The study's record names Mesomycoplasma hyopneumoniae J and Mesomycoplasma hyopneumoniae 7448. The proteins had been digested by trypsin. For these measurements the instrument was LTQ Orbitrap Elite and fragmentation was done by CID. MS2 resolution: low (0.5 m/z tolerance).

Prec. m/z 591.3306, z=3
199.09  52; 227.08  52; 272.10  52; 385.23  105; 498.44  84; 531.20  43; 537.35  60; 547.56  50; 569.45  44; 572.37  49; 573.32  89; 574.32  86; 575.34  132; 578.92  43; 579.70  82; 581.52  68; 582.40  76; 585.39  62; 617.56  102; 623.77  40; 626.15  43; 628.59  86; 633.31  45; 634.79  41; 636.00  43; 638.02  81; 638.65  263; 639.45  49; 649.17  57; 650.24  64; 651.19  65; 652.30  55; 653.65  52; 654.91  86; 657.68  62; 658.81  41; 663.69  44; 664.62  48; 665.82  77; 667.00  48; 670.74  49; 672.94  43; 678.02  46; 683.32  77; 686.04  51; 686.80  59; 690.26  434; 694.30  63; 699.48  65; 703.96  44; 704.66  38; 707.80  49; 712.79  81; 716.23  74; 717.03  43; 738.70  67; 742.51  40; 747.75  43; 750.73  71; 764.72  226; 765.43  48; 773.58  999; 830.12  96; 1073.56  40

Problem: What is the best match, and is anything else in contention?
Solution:
1) ILNGKVGDFENSLLPR, 0.99

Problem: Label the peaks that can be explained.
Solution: 773.58 y14++ | 764.72 y14-H2O++ | 385.23 y3 | 830.12 y15++ | 498.44 y4 | 638.02 b12++ | 699.48 y6 | 272.10 y2 | 227.08 b2

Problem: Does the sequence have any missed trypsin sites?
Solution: 1 found, after K5.